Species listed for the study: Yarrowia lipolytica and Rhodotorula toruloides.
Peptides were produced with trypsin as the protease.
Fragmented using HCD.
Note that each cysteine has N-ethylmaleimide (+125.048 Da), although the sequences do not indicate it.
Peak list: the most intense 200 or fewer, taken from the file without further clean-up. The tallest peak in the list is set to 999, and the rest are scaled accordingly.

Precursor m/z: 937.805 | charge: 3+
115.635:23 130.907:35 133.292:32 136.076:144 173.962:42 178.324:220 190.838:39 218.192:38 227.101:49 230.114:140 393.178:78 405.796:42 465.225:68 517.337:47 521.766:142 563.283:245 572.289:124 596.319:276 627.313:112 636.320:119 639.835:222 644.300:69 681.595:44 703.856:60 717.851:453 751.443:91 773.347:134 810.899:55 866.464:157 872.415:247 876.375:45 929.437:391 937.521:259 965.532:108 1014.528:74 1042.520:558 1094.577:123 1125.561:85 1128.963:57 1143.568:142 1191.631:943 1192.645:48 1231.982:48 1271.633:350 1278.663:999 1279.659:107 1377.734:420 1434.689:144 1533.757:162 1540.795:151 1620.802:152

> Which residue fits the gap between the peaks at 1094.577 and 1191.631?
The peaks are 97.054 apart, matching proline (P) with residue mass 97.053.

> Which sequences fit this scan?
{"RAATEDEVGITQYVSPEVDSFSGIIK": "99%"}

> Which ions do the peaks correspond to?
517.34 y(5); 751.44 y(7); 866.46 y(8); 965.53 y(9); 1094.58 y(10); 1191.63 y(11); 596.32 y(11)^2; 1278.66 y(12); 639.84 y(12)^2; 1377.73 y(13); 1540.80 y(14); 644.30 b(6); 773.35 b(7); 872.42 b(8); 929.44 b(9); 465.23 b(9)^2; 1042.52 b(10); 521.77 b(10)^2; 1143.57 b(11); 572.29 b(11)^2; 1271.63 b(12); 636.32 b(12)^2; 1434.69 b(13); 717.85 b(13)^2; 1533.76 b(14); 1620.80 b(15); 810.90 b(15)^2; 1125.56 b(11)-H2O; 563.28 b(11)-H2O^2; 627.31 b(12)-H2O^2; 1014.53 a(10); 230.11 int. TQ; 393.18 int. TQY; 136.08 imm Y; 1192.65 y(11) M+1; 1279.66 y(12) M+1